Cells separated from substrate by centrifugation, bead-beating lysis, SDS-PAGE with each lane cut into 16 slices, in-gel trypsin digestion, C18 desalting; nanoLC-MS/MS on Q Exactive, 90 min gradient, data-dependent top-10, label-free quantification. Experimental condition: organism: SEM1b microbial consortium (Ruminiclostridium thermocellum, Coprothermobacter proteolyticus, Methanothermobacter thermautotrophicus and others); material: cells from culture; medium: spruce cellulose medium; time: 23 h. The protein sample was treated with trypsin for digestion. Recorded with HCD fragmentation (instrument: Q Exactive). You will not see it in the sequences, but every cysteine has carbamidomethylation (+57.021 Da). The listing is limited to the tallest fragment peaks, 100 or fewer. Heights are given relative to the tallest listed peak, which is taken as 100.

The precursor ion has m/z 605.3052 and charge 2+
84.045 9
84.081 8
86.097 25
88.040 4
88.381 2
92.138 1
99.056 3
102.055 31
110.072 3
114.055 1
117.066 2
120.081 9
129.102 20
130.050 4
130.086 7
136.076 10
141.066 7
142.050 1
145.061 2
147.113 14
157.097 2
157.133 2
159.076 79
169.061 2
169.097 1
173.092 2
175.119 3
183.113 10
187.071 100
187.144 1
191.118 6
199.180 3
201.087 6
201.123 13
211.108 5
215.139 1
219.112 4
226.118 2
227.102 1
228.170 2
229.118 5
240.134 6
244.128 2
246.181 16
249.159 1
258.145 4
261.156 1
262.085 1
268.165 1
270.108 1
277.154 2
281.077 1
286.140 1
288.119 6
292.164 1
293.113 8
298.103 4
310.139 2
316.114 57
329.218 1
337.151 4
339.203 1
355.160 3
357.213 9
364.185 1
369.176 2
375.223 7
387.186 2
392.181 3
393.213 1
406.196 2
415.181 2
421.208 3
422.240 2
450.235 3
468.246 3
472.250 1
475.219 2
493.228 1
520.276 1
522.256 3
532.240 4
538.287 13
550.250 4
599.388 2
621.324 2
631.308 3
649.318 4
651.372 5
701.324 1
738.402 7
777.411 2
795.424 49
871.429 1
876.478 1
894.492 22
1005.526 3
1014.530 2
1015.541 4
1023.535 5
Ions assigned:
147.113 y1
246.181 y2
375.223 y3
538.287 y4
651.372 y5
738.402 y6
795.424 y7
894.492 y8
1023.535 y9
187.071 b2
316.114 b3
415.181 b4
129.102 y1-H2O
130.086 y1-NH3
228.170 y2-H2O
357.213 y3-H2O
520.276 y4-H2O
777.411 y7-H2O
876.478 y8-H2O
1005.526 y9-H2O
169.061 b2-H2O
298.103 b3-H2O
88.040 a1
159.076 a2
288.119 a3
387.186 a4
117.066 int(GS-CO)
145.061 int(GS)
157.097 int(VG)
173.092 int(AE-CO)
183.113 int(SL-H2O)
201.087 int(AE)
201.123 int(SL)
211.108 int(EV-H2O)
226.118 int(VGS-H2O)
229.118 int(EV)
240.134 int(GSL-H2O)
244.128 int(VGS)
249.159 int(LY-CO)
258.145 int(GSL)
277.154 int(LY)
286.140 int(EVG)
293.113 int(YE)
364.185 int(SLY)
392.181 int(YEV)
406.196 int(LYE)
421.208 int(GSLY)
493.228 int(SLYE)
84.045 immonium E-H2O
84.081 immonium K-NH3
86.097 immonium L/I
102.055 immonium E
136.076 immonium Y
Peptide call: DAEVGSLYEVK
How sure: 99%
Mods: none
Elemental formula: C53H84N12O20
Matched intensity: 84%
Cleavages seen: 9 of 10
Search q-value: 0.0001
Neutral mass: 1208.596 Da